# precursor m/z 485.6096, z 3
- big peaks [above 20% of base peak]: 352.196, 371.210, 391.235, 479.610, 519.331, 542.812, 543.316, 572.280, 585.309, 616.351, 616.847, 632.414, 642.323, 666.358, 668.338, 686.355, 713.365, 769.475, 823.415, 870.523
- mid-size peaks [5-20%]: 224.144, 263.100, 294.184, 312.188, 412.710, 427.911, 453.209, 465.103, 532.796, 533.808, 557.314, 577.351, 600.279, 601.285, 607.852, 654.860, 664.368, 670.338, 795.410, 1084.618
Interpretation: no confident match
Measured neutral mass: 1453.807 Da

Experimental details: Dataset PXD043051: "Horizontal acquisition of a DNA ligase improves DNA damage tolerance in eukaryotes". Species: Adineta vaga. The sample: material: whole animal soluble protein extract. The peptides result from digestion with trypsin. Acquired on timsTOF Pro.